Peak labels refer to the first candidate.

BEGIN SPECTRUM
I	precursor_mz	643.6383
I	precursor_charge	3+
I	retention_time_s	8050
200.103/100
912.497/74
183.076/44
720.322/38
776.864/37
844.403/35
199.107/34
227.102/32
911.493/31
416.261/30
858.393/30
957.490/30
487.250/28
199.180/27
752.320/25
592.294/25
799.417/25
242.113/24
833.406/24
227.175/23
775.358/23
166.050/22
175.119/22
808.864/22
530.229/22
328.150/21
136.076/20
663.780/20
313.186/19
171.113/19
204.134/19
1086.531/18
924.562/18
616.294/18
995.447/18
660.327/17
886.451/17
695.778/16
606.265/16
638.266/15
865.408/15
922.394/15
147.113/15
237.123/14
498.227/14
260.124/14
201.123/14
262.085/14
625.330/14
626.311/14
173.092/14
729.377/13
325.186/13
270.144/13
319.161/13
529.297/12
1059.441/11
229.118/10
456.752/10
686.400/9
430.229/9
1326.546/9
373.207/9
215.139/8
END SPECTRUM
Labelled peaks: 175.119 [y_1 +R]; 416.261 [y_3 +LQ]; 660.327 [y_5 +ED]; 775.358 [y_6 +D]; 922.394 [y_7 +M[+15.9949]]; 1059.441 [y_8 +H]; 530.229 [y_8^2]; 638.266 [y_10^2 +TD]; 695.778 [y_11^2 +D]; 752.320 [y_12^2 +L]; 808.864 [y_13^2 +L]; 865.408 [y_14^2 +I]; 200.103 [b_2 +AQ]; 313.186 [b_3 +I]; 858.393 [y_7-CH4SO]; 995.447 [y_8-CH4SO]; 498.227 [y_8-CH4SO^2]; 606.265 [y_10-CH4SO^2]; 1326.546 [y_11-CH4SO]; 663.780 [y_11-CH4SO^2]; 720.322 [y_12-CH4SO^2]; 776.864 [y_13-CH4SO^2]; 833.406 [y_14-CH4SO^2]; 183.076 [b_2-NH3]
Rank 1: AQILLDTDHM[+15.9949]DEDLQR
How sure: high
Theoretical neutral mass: 1927.8946 Da
Intensity explained: 43%
Backbone bonds with an ion: 11 of 15
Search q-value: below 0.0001
Protein match: Neurofilament medium chain b (nefmb, B0S553)
Location: 142-157
Observed mass: 1927.893 Da
Stretches of unproven order: A1-Q2, T7-D8, E12-D13, L14-Q15
Apparently also in the isolation window: TPELDIEGPEGK/2 at m/z 642.82, with 147.113 [y_1]; 199.107 [b_2]; 204.134 [y_2]; 328.150 [b_3]; 430.229 [y_4]; 487.250 [y_5]; 616.294 [y_6]; 729.377 [y_7]; 844.403 [y_8]; 957.490 [y_9]; 1086.531 [y_10]

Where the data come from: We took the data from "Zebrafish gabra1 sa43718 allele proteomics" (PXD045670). Source organism: Danio rerio. Sample conditions: material: whole brain homogenate. Protease for the digest: trypsin. MS used: Q Exactive.